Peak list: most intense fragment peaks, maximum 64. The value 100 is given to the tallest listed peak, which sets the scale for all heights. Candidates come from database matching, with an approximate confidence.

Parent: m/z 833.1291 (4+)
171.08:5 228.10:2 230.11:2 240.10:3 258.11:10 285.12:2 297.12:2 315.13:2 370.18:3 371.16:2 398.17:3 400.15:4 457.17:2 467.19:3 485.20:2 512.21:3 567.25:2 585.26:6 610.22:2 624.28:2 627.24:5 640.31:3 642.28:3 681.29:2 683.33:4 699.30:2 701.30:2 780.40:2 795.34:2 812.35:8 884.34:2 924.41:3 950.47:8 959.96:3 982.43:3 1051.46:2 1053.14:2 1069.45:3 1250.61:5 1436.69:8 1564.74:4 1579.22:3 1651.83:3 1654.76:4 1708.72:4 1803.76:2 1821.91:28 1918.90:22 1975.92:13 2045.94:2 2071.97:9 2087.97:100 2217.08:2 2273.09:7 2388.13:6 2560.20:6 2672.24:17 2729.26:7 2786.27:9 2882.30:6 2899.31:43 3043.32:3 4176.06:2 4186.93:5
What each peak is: 228.10: P[Oxidation]GG internal | 240.10: GSP[Oxidation]-H2O internal | 258.11: GSP[Oxidation] internal | 315.13: QGE internal | 398.17: P[Oxidation]GGP[Oxidation]G internal | 457.17: P[Oxidation]GNDG internal | 512.21: P[Oxidation]GGP[Oxidation]GN internal | 585.26: P[Oxidation]GNDGK internal | 640.31: y20+++ | 780.40: y8 | 950.47: y10 | 959.96: y20++ | 1250.61: y13 | 1436.69: y15 | 1564.74: y16 | 1918.90: y20 | 1975.92: y21 | 2071.97: y22-NH3 | 2217.08: y23 | 2560.20: y27 | 2882.30: y31-H2O
Proposed sequence: GMPGSP[Oxidation]GGP[Oxidation]GNDGKP[Oxidation]GP[Oxidation]PGSQGESGRP[Oxidation]GP[Oxidation]PGPSGPR [10%] / GMP[Oxidation]GSP[Oxidation]GGPGNDGKP[Oxidation]GP[Oxidation]PGSQGESGRP[Oxidation]GP[Oxidation]PGPSGPR [10%] / GM[Oxidation]PGSP[Oxidation]GGPGNDGKP[Oxidation]GPP[Oxidation]GSQGESGRP[Oxidation]GP[Oxidation]PGPSGPR [10%] / GM[Oxidation]PGSP[Oxidation]GGPGNDGKP[Oxidation]GP[Oxidation]PGSQGESGRP[Oxidation]GPP[Oxidation]GPSGPR [10%]
Same sequence; the site is what is uncertain.

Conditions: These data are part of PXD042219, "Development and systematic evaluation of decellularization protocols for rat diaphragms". Species sampled: Rattus norvegicus. enzyme=trypsin. Source instrument: impact II.